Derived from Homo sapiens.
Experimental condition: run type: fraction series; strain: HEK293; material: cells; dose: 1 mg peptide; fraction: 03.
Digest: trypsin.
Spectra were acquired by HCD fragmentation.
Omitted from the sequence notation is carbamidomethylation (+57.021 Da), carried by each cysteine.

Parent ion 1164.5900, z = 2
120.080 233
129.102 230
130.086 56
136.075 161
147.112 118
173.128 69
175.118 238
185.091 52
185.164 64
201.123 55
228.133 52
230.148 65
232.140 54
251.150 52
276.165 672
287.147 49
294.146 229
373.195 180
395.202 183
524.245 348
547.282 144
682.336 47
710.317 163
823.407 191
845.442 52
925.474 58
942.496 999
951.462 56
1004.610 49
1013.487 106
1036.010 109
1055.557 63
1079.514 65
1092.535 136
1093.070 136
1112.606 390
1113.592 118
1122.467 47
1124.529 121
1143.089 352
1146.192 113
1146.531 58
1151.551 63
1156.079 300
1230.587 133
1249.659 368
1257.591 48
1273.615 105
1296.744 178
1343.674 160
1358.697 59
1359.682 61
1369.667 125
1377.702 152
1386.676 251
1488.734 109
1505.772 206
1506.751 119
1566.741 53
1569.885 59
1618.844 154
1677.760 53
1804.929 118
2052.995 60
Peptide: (+43.01)-TLHEWLQQHGIPGLQGVDTR
Match probability: 99%
Molecular formula: C102H158N32O31
Intensity explained: 61%
From protein: Multifunctional protein CAD (CAD, P27708)
Position in protein: 103-122
Organism: Homo sapiens
Residues whose order the peaks leave open: T1-L2, G13-Q15, G16-D18
Assigned peaks: 175.118: y1, 230.148: a2, 251.150: int(LH), 276.165: y2, 395.202: b3, 524.245: b4, 547.282: y5, 710.317: b5, 823.407: b6, 845.442: y8, 925.474: y9-NH3, 942.496: y9, 951.462: b7, 1036.010: y18(2+), 1055.557: y10, 1079.514: b8, 1112.606: y11, 1156.079: precursor-NH3(2+), 1249.659: y12, 1273.615: b10, 1359.682: y13-H2O, 1369.667: b11-NH3, 1377.702: y13, 1386.676: b11, 1488.734: y14-NH3, 1505.772: y14, 1618.844: y15, 1804.929: y16, 2052.995: b18